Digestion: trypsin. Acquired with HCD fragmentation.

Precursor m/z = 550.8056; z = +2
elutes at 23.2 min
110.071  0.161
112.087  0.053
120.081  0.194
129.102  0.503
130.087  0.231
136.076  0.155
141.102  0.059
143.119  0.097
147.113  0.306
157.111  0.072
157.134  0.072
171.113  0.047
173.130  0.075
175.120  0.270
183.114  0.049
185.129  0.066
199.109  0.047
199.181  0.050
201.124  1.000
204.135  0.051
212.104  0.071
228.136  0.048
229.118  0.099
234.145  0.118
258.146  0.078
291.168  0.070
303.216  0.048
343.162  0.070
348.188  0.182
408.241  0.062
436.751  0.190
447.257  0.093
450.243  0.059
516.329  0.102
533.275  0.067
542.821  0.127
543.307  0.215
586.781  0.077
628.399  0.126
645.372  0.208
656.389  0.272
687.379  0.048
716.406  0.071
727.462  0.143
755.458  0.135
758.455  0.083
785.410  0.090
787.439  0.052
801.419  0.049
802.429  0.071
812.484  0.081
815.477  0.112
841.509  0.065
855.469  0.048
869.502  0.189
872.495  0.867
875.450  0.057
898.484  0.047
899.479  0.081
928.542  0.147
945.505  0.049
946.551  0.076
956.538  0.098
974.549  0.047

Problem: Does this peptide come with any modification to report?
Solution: No reportable modification.

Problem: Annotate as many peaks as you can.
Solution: y1 +R = 175.12, y2 +K = 303.22, y4 +NV = 516.33, y5 +E = 645.37, y6 +L = 758.46, y7 +G = 815.48, y7 2+ = 408.24, y8 +G = 872.50, y8 2+ = 436.75, b2 +DI = 229.12, b4 +GG = 343.16, y8-NH3 = 855.47, a2 = 201.12, a3 = 258.15, int IGG = 228.14, R-NH3 immonium = 112.09

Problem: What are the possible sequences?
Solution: DIGGLENVKR 99%

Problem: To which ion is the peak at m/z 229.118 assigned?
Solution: Identity of m/z 229.118: b2 - the first 2 residues (DI), charge 1+.